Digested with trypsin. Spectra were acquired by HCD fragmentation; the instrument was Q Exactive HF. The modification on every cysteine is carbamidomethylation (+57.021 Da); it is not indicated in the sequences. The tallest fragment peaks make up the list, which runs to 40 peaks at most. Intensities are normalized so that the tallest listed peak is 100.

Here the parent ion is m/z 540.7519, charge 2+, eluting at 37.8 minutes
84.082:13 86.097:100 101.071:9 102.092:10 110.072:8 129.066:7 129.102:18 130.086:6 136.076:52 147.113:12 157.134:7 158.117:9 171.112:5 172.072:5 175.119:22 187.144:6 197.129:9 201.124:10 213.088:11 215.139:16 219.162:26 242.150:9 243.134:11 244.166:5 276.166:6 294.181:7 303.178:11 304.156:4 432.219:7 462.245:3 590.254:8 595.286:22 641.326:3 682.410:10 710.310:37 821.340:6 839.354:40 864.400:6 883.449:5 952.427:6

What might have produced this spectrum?
QLESMESEK (good, 90%)

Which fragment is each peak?
immonium K-NH3 at 84.082, immonium L/I at 86.097, a1 at 101.071, y1-H2O at 129.102, y1-NH3 at 130.086, y1 at 147.113, b2 at 242.150, y6 at 710.310, y7-H2O at 821.340, y7 at 839.354, y8 at 952.427